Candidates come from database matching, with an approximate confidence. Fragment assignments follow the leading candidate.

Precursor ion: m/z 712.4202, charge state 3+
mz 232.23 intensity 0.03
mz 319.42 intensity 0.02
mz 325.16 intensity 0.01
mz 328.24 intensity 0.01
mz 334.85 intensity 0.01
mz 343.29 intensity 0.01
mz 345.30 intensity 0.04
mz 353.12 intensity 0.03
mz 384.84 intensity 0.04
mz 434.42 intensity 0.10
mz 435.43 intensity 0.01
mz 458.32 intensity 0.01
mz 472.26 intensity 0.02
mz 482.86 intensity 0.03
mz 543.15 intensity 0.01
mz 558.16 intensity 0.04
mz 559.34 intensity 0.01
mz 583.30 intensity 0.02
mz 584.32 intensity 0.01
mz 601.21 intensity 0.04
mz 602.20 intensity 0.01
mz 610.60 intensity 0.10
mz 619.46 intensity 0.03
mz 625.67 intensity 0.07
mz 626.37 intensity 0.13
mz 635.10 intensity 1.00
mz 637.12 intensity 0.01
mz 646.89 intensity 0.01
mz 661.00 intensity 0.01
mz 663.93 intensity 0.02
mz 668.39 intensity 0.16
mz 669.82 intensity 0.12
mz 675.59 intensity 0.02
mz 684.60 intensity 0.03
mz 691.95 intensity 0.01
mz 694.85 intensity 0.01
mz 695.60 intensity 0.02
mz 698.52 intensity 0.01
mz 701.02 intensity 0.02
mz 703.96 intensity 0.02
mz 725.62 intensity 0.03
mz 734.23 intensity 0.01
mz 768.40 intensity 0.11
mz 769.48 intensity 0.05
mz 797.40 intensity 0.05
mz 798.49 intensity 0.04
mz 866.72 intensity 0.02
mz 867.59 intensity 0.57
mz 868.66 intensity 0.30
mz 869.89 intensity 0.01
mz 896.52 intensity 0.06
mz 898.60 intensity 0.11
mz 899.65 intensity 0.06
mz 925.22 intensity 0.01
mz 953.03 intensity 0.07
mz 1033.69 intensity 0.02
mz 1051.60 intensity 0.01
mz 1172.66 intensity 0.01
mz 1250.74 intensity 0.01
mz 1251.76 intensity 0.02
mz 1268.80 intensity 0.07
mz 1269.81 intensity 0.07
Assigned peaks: y2 +GR (232.23) | y3 +I (345.30) | y6 +PII (668.39) | y7 +Q(+0.98) (797.40) | y8 +T (898.60) | y11 +PSW (1268.80) | y11++ (635.10) | y12++ +V (684.60) | b5 (768.40) | b6 +V (867.59) | b6++ (434.42) | b9++ +PSW (619.46) | b10++ +T (669.82) | b8-H2O (1033.69) | b9-H2O++ (610.60) | b11-H2O++ (725.62) | b5 isotope (769.48) | b6 isotope (868.66) | y8 isotope (899.65) | y11 isotope (1269.81)
Assignment: (+229.16)-NITPLVPSWTQ(+0.98)PIIIGR
Confidence: near certain, 99%
Modified residues: a TMT 6/10/11-plex tag on the N-terminus and deamidation on Q11
Chemical formula: C97[13C]4H164N23[15N]O26
Calculated monoisotopic mass: 2134.2353 Da
Matched intensity: 75%
Observed mass: 2134.239 Da

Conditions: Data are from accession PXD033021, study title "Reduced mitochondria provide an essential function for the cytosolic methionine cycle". Sample source (organism): Paratrimastix pyriformis. Sample conditions: material: cells; tmt channels: differential centrifugation subcellular fractions (LOPIT). The peptides result from digestion with trypsin. Setup: Orbitrap Fusion, CID. MS2 resolution: low (0.5 m/z tolerance).